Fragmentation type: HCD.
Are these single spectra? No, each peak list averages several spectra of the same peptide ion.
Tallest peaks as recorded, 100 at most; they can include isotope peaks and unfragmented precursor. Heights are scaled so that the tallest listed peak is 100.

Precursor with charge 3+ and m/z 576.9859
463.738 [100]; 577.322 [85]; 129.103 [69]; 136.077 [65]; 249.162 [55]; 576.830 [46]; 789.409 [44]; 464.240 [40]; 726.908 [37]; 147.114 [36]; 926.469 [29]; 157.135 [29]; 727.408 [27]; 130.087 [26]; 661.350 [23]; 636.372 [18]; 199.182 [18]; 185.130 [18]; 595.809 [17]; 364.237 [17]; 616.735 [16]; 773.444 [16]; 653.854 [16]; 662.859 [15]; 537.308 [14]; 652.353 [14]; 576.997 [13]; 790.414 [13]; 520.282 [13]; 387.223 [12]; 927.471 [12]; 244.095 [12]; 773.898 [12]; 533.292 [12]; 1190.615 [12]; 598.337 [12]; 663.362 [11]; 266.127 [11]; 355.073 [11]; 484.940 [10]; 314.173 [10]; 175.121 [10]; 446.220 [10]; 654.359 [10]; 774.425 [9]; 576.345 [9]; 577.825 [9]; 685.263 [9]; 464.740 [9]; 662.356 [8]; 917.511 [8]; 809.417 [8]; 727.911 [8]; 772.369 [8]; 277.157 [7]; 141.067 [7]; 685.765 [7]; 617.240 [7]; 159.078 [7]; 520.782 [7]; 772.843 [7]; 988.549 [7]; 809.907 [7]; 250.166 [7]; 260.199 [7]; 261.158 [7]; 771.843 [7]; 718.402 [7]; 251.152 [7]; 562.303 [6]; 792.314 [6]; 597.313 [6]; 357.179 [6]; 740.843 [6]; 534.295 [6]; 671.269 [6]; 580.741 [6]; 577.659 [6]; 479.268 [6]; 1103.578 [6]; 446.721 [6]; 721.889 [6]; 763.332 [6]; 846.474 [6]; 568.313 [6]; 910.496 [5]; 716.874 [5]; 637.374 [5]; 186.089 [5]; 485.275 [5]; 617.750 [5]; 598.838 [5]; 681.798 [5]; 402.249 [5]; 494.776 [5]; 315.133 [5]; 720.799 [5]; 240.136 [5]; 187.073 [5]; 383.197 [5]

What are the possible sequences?
YIKELATHHVGGYLK, 99%

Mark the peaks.
129.103 (y1-H2O), 130.087 (y1-NH3), 136.077 (imm. Y), 147.114 (y1), 249.162 (a2), 250.166 (a2 isotope), 260.199 (y2), 277.157 (b2), 314.173 (int ELA), 387.223 (y7 2+), 484.940 (y13 3+), 485.275 (y13 3+ isotope), 520.282 (y5-NH3), 537.308 (y5), 576.997 (precursor 3+), 598.337 (y11 2+), 598.838 (y11 2+ isotope), 636.372 (y6), 637.374 (y6 isotope), 653.854 (b12 2+), 654.359 (b12 2+ isotope), 662.859 (y12 2+), 663.362 (y12 2+ isotope), 726.908 (y13 2+), 727.408 (y13 2+ isotope), 727.911 (y13 2+ 2nd isotope), 773.444 (y7), 910.496 (y8)